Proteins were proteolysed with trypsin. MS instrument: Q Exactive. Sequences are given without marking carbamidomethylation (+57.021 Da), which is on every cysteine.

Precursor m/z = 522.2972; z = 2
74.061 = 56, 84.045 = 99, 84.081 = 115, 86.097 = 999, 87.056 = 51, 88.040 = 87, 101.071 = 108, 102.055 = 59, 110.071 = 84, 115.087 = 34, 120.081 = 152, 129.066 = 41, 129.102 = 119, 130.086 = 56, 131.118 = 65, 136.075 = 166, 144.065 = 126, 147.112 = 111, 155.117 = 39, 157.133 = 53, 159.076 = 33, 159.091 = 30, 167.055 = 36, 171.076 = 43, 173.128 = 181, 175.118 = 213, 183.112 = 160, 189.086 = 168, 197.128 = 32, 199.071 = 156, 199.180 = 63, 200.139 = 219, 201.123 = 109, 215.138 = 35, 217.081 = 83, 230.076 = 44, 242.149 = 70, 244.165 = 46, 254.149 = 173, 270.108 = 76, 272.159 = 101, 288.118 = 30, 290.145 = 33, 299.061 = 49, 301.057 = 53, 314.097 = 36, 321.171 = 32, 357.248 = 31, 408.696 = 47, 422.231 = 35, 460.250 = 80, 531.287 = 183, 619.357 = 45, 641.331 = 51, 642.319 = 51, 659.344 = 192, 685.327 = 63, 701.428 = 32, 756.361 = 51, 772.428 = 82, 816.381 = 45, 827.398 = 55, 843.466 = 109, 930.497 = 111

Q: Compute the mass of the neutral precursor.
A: The expression (m/z − 1.00728) × 2 evaluates to 1042.580 Da.

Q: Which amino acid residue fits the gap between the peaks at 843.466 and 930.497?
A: That is a gap of 87.031, so it matches serine (S) (residue mass 87.032).

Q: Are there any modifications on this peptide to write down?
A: No, nothing to report.

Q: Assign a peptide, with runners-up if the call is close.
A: ISALQAAVDR
Certainty: 99%

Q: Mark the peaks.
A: 175.118 [y(1)], 290.145 [y(2)], 460.250 [y(4)], 531.287 [y(5)], 659.344 [y(6)], 772.428 [y(7)], 843.466 [y(8)], 422.231 [y(8)++], 930.497 [y(9)], 201.123 [b(2)], 272.159 [b(3)], 641.331 [y(6)-H2O], 642.319 [y(6)-NH3], 321.171 [y(6)-H2O++], 183.112 [b(2)-H2O], 254.149 [b(3)-H2O], 173.128 [a(2)], 244.165 [a(3)], 159.076 [SA internal], 242.149 [LQ internal], 84.045 [immonium Q-NH3], 86.097 [immonium L/I], 88.040 [immonium D], 101.071 [immonium Q]

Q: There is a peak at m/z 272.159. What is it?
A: Peak m/z 272.159 -> b(3): the first 3 residues (ISA), charge 1+.